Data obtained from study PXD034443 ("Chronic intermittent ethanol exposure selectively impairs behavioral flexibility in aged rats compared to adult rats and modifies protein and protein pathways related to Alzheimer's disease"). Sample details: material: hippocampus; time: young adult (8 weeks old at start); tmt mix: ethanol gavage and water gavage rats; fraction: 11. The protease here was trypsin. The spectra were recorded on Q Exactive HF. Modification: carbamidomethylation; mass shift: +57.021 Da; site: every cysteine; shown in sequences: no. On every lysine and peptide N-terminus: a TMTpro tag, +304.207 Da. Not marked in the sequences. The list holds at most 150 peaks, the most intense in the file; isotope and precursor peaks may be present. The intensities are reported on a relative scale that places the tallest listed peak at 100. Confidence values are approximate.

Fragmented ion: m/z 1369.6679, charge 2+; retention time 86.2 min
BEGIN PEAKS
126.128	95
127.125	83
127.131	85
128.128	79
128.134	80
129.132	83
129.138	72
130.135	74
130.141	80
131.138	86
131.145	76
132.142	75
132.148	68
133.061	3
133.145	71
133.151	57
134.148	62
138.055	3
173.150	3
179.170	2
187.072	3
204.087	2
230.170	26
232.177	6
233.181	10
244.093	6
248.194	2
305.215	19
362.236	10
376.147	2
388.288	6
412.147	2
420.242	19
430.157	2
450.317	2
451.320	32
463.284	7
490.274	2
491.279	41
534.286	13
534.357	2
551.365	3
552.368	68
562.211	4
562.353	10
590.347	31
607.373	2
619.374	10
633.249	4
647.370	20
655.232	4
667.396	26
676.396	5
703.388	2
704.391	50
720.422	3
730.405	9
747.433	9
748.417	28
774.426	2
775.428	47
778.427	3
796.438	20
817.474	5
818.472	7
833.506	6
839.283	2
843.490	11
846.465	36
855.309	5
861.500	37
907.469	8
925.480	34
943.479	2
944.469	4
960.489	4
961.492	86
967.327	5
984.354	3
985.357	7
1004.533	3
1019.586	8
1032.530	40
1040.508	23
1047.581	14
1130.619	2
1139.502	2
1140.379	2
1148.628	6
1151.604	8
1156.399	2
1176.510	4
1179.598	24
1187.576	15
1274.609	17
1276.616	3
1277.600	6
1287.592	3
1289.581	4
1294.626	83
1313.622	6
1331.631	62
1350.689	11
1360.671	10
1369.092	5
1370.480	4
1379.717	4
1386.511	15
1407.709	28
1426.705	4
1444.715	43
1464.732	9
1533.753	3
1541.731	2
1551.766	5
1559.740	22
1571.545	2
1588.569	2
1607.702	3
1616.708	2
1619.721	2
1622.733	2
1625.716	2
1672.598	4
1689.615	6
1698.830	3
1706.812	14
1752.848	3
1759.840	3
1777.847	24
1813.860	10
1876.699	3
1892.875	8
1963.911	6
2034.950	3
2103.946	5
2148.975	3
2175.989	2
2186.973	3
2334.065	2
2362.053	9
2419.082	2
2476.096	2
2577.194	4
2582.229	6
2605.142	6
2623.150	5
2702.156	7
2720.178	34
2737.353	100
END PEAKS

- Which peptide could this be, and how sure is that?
  GEVNAADAFDIGSFDEEDTK [0.99]

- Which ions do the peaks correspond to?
  126.128 (tag reporter) | 127.125 (tag reporter) | 127.131 (tag reporter) | 128.128 (tag reporter) | 128.134 (tag reporter) | 129.132 (tag reporter) | 129.138 (tag reporter) | 130.135 (tag reporter) | 130.141 (tag reporter) | 131.138 (tag reporter) | 131.145 (tag reporter) | 132.142 (tag reporter) | 132.148 (tag reporter) | 133.145 (tag reporter) | 133.151 (tag reporter) | 134.148 (tag reporter) | 187.072 (int AD) | 305.215 (whole tag) | 362.236 (b1) | 451.320 (y1) | 463.284 (a2) | 491.279 (b2) | 534.357 (y2-H2O) | 552.368 (y2) | 562.353 (a3) | 590.347 (b3) | 667.396 (y3) | 676.396 (a4) | 704.391 (b4) | 747.433 (a5) | 775.428 (b5) | 778.427 (y4-H2O) | 796.438 (y4) | 818.472 (a6) | 846.465 (b6) | 907.469 (y5-H2O) | 925.480 (y5) | 943.479 (b7-H2O) | 944.469 (b7-NH3) | 961.492 (b7) | 1004.533 (a8) | 1032.530 (b8) | 1040.508 (y6) | 1151.604 (a9) | 1179.598 (b9) | 1187.576 (y7) | 1274.609 (y8) | 1276.616 (b10-H2O) | 1277.600 (b10-NH3) | 1294.626 (b10) | 1313.622 (y9-H2O) | 1331.631 (y9) | 1360.671 (prec-H2O^2+) | 1379.717 (a11) | 1407.709 (b11) | 1426.705 (y10-H2O) | 1444.715 (y10) | 1464.732 (b12) | 1533.753 (b13-H2O) | 1541.731 (y11-H2O) | 1551.766 (b13) | 1559.740 (y11) | 1698.830 (b14) | 1706.812 (y12) | 1759.840 (y13-H2O) | 1777.847 (y13) | 1813.860 (b15) | 1892.875 (y14) | 1963.911 (y15) | 2034.950 (y16) | 2148.975 (y17) | 2186.973 (b18)

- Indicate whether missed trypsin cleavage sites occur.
  Zero.

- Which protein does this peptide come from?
  Beta-adrenergic receptor kinase 1 (Grk2, P26817), residues 475 to 494 (not unique: other genes encoding it, 2).

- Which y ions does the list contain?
  y1, y2, y3, y4, y5, y6, y7, y8, y9, y10, y11, y12, y13, y14, y15, y16 and y17.

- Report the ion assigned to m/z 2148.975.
  Peak m/z 2148.975 -> y17: the last 17 residues (NAADAFDIGSFDEEDTK), charge 1+.